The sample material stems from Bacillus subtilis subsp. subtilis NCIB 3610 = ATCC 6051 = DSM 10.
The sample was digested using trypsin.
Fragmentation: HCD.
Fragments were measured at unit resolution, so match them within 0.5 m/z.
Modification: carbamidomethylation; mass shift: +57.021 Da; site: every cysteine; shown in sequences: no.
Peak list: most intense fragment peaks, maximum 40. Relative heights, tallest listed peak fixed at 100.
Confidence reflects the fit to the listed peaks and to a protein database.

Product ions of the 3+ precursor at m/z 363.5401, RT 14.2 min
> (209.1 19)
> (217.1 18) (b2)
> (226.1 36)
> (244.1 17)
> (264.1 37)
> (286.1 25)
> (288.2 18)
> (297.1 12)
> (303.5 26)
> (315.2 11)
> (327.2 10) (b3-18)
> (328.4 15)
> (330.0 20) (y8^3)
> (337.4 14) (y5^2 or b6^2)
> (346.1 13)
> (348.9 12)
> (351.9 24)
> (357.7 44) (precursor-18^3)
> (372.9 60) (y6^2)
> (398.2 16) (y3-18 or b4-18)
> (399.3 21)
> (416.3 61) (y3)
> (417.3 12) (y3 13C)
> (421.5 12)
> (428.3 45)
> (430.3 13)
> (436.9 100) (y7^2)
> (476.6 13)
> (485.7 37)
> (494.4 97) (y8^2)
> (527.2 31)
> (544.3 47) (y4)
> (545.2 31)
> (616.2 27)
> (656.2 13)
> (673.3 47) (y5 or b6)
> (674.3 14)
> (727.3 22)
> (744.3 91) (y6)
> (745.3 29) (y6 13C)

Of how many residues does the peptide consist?
Residue count: 9.

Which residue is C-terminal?
That is lysine (K).

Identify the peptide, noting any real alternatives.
{"TDKAEQLRK": "99%"}

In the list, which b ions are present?
b2.

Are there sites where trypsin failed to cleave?
missed=2; after K3 and R8.